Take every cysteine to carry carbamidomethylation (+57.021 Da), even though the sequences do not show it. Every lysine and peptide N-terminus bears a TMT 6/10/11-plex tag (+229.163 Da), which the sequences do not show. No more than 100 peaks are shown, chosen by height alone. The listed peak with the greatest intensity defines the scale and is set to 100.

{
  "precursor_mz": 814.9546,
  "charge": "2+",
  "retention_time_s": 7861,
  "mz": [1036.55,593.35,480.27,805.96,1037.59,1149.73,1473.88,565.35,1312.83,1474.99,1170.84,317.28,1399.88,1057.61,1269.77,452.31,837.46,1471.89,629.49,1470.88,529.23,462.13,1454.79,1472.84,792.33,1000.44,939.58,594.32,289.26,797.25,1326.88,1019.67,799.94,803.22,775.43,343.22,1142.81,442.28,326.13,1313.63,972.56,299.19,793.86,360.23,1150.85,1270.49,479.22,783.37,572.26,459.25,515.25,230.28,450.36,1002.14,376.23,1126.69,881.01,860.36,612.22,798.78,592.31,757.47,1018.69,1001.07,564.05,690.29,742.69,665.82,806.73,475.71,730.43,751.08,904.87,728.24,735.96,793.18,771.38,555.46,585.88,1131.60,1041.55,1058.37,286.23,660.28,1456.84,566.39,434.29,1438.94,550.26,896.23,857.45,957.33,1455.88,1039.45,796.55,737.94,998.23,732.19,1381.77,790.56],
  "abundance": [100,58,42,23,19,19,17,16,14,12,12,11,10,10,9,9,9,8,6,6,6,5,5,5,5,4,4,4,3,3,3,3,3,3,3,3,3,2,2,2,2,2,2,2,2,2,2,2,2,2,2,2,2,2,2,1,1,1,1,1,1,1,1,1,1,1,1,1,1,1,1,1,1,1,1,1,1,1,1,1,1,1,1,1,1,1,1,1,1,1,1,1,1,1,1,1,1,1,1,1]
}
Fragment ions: 360.23 (y3 +GQR) | 629.49 (y6 +GLV) | 792.33 (y7 +Y) | 939.58 (y8 +F) | 1036.55 (y9 +P) | 1149.73 (y10 +L) | 1312.83 (y11 +Y) | 317.28 (b1 +S) | 480.27 (b2 +Y) | 593.35 (b3 +L) | 837.46 (b5 +PF) | 1000.44 (b6 +Y) | 1057.61 (b7 +G) | 1170.84 (b8 +L) | 1269.77 (b9 +V) | 1326.88 (b10 +G) | 1454.79 (b11 +Q) | 343.22 (y3-NH3) | 442.28 (y4-NH3) | 775.43 (y7-NH3) | 1019.67 (y9-NH3) | 289.26 (a1) | 452.31 (a2) | 565.35 (a3) | 972.56 (a6) | 1142.81 (a8) | 805.96 (parent-H2O++) | 594.32 (b3 13C) | 793.18 (y7 13C) | 1037.59 (y9 13C) | 1150.85 (y10 13C) | 1313.63 (y11 13C) | 1455.88 (b11 13C)
Sequence: SYLPFYGLVGQR
Confidence in the match: 99%
Runners-up: none in contention
Molecular formula: C75[13C]4H118N17[15N]O19 | Theoretical neutral mass: 1627.8925 Da | Intensity explained: 73% | Protein match: Long chain acyl-CoA synthetase 7 (PAPYR_4193, A0ABQ8UP42) | Location: 39-50 | Organism: Paratrimastix pyriformis | Measured neutral mass: 1627.895 Da | Stretches of unproven order: none

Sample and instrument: Sample origin: Paratrimastix pyriformis. The peptides come from proteins digested with trypsin. These are CID spectra acquired on Orbitrap Fusion. Expect fragment mass errors of up to 0.5 m/z.